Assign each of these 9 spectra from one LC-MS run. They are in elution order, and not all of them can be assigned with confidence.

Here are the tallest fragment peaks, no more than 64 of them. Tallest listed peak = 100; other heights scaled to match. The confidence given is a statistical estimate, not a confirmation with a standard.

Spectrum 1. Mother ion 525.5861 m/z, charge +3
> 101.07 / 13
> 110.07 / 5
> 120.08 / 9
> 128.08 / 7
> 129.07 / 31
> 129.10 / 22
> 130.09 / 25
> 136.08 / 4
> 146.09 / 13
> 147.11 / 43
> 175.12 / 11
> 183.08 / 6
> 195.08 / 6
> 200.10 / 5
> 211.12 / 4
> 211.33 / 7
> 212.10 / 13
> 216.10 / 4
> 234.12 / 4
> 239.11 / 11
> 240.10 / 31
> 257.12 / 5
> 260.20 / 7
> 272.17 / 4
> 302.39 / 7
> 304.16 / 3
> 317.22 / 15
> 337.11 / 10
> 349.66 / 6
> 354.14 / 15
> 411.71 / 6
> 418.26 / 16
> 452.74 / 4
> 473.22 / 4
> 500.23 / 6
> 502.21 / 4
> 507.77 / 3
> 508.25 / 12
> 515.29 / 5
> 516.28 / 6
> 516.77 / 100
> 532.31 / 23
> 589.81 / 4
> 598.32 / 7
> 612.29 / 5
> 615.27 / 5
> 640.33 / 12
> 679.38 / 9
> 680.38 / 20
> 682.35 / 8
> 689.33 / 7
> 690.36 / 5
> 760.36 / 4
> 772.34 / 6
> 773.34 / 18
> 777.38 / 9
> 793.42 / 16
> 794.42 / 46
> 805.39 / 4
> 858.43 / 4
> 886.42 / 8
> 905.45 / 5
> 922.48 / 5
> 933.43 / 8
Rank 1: no confident match

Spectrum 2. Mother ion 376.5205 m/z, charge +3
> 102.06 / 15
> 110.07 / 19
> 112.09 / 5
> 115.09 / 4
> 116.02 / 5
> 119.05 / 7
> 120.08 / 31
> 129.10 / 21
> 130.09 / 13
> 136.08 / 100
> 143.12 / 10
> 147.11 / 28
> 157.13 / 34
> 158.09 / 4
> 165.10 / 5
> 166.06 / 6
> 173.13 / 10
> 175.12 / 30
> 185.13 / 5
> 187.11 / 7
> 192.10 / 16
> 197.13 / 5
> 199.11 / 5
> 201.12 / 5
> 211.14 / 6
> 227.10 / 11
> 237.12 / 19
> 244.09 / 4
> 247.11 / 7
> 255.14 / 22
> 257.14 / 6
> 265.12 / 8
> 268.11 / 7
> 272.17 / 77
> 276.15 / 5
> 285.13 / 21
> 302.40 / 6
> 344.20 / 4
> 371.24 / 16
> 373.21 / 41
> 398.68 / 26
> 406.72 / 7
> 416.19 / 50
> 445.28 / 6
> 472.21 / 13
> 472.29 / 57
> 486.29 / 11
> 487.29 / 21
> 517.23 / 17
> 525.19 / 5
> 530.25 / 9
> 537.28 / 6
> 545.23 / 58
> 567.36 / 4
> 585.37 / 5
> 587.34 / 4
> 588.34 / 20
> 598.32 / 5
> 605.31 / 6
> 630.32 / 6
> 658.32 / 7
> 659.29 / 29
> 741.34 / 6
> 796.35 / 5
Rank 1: unidentified

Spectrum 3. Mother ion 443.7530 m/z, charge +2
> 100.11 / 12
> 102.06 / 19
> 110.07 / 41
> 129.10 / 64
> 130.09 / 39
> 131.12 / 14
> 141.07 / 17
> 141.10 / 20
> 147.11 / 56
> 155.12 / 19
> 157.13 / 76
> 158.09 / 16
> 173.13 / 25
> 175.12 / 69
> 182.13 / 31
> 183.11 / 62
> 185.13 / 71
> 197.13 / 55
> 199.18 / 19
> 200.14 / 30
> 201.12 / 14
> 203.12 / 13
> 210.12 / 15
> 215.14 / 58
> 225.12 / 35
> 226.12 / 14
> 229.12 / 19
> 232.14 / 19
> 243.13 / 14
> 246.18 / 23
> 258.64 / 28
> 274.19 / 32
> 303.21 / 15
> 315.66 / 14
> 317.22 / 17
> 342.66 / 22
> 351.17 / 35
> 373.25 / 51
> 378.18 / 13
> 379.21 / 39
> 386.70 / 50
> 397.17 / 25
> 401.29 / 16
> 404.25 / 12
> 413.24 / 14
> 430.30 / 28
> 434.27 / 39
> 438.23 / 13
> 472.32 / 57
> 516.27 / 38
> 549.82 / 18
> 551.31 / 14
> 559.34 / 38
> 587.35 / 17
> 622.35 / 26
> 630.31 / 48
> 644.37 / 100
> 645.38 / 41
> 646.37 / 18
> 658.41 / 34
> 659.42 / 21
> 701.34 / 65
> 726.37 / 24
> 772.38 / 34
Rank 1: ELGDVVVR - good
Precursor mass error: -0.6 ppm; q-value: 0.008; Source protein: Roundabout homolog 2 (Robo2, Q7TPD3); Location: 637-644; Species: Mus musculus; Residues the ladder does not order: E1-L2
Ion assignments:
ion	m/z
a1	102.06
y1-NH3	158.09
y1	175.12
a2	215.14
b2-H2O	225.12
b2	243.13
y2	274.19
y3	373.25
b4-H2O	397.17
int(DVVV)	413.24
y4	472.32
y5	587.35
y6	644.37

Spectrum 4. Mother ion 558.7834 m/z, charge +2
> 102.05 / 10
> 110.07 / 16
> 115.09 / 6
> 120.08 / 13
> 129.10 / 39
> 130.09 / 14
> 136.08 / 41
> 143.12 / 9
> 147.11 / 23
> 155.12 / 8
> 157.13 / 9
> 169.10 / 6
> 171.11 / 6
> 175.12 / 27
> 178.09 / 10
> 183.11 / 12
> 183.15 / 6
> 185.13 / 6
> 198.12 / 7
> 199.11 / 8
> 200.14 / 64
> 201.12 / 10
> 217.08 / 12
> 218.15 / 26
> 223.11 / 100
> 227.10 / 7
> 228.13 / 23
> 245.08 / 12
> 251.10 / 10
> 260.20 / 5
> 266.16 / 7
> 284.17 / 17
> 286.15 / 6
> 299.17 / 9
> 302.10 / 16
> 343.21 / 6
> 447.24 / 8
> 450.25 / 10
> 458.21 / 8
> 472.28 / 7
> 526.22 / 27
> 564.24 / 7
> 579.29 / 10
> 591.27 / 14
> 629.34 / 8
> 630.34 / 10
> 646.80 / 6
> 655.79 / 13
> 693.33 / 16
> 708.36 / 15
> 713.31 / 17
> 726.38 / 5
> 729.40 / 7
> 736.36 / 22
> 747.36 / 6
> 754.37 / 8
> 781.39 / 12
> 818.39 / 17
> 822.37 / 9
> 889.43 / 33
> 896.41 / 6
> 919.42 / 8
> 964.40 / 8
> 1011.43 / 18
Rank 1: NLAANWYHK - good
Precursor mass error: +0.9 ppm; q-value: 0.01; Residues the ladder does not order: N1-L2, N5-W6
Ion assignments:
ion	m/z
Imm-H	110.07
y1-H2O	129.10
y1-NH3	130.09
Imm-Y	136.08
y1	147.11
a2	200.14
b2	228.13
y2-H2O	266.16
y2	284.17
b3	299.17
y3	447.24
y5	747.36
y6	818.39
y7	889.43

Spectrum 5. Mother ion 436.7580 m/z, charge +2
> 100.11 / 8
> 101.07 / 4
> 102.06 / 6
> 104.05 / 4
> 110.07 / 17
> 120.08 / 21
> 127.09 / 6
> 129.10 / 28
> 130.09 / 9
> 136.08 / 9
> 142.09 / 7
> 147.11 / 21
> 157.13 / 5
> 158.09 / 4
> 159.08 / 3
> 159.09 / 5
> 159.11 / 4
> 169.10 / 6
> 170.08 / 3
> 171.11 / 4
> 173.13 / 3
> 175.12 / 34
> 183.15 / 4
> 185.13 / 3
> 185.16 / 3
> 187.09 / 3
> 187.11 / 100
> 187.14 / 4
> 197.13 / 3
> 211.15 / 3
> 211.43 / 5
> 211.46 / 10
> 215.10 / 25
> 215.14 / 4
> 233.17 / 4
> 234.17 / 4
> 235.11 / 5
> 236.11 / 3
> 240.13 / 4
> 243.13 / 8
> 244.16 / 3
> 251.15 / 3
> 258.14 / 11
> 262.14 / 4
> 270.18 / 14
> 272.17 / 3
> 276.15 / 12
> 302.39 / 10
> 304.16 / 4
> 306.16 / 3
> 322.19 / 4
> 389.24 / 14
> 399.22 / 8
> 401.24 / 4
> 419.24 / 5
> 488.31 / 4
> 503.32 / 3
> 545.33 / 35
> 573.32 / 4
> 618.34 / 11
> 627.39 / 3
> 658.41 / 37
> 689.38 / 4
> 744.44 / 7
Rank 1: DVIGVLEK - good
Precursor mass error: -0.0 ppm; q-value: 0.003; Residues the ladder does not order: D1-V2
Ion assignments:
ion	m/z
Imm-E	102.06
y1-H2O	129.10
y1-NH3	130.09
y1	147.11
int(IG)	171.11
a2	187.11
b2	215.10
int(LE-CO)	215.14
int(LE)	243.13
y2-H2O	258.14
int(VIG)	270.18
y2	276.15
y3	389.24
int(GVLE)	399.22
y4	488.31
y5	545.33
y6	658.41

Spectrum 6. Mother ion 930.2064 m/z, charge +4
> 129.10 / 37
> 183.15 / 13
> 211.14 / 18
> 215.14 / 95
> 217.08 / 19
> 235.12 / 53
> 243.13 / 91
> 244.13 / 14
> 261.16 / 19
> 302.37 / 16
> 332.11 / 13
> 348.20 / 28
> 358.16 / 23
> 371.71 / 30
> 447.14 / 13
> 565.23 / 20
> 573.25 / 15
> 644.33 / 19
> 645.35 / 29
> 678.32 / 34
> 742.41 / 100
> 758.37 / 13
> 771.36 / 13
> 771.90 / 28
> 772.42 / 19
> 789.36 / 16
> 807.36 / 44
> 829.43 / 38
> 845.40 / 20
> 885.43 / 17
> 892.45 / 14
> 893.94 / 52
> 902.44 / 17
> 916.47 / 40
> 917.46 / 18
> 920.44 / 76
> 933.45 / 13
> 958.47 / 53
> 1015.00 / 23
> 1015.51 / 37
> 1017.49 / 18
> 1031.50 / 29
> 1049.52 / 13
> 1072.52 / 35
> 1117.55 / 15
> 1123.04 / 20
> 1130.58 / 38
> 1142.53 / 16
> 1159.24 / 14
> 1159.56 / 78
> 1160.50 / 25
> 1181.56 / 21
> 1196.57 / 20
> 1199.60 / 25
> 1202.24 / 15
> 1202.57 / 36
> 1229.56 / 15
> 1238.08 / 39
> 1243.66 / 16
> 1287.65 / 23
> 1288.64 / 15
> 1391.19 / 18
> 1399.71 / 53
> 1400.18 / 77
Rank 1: no confident match

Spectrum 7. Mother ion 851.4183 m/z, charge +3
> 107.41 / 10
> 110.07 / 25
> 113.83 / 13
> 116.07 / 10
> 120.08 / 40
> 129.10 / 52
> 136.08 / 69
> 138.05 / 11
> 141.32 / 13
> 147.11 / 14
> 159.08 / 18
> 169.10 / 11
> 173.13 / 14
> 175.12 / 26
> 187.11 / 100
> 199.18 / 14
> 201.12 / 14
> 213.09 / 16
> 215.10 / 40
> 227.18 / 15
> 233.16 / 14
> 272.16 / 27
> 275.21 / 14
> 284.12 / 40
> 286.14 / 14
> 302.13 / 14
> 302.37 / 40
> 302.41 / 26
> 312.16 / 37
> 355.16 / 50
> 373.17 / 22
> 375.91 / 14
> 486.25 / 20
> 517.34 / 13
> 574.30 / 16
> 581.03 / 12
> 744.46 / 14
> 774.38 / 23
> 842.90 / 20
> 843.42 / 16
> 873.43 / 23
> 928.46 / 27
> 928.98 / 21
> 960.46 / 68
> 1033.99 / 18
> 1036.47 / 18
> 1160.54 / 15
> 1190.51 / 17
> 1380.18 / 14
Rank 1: DVSALFPDVVNC[+57.0215]M[+15.9949]QTDNLELKK - good
Precursor mass error: +1.3 ppm; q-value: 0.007; Residues the ladder does not order: D1-V2, P7-D16, N17-L20
Ion assignments:
ion	m/z
Imm-F	120.08
y1-H2O	129.10
y1	147.11
int(SA)	159.08
a2	187.11
int(PD)	213.09
b2	215.10
int(SAL)	272.16
y2	275.21
b3-H2O	284.12
b3	302.13
int(PDV)	312.16
b4-H2O	355.16
b4	373.17
b5	486.25
y6	744.46
y16-CH4SO++	928.46
y16-CH4SO++ isotope	928.98
y16++	960.46
y17++	1033.99

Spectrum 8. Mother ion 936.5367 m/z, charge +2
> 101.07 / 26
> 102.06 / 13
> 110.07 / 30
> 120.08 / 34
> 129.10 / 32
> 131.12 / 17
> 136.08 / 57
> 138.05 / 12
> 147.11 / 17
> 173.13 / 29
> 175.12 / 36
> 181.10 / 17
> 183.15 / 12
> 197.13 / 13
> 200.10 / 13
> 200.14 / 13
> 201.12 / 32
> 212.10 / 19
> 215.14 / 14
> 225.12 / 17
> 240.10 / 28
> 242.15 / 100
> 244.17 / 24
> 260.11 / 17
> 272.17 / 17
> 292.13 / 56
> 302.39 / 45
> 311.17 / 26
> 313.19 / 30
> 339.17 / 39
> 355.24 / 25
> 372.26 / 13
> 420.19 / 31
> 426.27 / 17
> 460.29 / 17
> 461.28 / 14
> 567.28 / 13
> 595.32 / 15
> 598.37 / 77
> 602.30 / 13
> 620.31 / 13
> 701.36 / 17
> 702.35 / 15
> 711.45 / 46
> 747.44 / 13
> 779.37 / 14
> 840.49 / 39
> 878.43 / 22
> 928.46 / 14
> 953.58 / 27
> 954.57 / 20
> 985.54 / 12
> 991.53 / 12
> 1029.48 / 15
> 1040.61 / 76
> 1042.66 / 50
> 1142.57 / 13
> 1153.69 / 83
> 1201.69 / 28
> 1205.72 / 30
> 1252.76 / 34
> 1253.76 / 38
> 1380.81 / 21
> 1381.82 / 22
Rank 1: TVYQQVLSLELPNVLR - firm
Precursor mass error: +3.8 ppm; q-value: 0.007; Source protein: Non-lysosomal glucosylceramidase (Gba2, Q69ZF3); Location: 191-206; Species: Mus musculus; Residues the ladder does not order: T1-V2, Y3-Q4, P12-L15
Ion assignments:
ion	m/z
Imm-Q	101.07
Imm-E	102.06
Imm-Y	136.08
a2	173.13
y1	175.12
b2	201.12
int(PNV)	311.17
int(YQQ)	420.19
y5	598.37
b5-H2O	602.30
b5	620.31
b6-H2O	701.36
b6-NH3	702.35
y6	711.45
y7	840.49
y8	953.58
y8 isotope	954.57
y9	1040.61
y10	1153.69
y11	1252.76
y11 isotope	1253.76
y12	1380.81
y12 isotope	1381.82

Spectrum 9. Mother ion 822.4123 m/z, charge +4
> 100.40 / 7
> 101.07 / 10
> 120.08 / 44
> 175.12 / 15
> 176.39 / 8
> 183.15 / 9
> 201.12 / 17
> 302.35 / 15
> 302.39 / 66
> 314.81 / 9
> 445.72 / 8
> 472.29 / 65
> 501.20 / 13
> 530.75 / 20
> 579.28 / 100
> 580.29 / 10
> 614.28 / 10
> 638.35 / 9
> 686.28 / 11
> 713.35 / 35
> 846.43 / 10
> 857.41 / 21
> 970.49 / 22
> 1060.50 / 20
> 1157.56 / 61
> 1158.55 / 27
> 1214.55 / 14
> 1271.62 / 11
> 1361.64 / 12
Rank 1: none found

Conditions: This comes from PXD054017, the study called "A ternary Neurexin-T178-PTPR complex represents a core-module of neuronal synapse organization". The study covers Mus musculus and Rattus norvegicus. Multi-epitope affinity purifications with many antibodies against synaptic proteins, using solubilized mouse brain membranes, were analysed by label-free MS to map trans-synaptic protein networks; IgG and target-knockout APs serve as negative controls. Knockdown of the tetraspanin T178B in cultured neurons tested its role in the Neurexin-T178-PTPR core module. The sample: material: brain membrane fraction; treatment: none (input membranes); method: Q Exactive HF-X, HCD top25. The peptides result from digestion with trypsin. How were the ions fragmented? By HCD.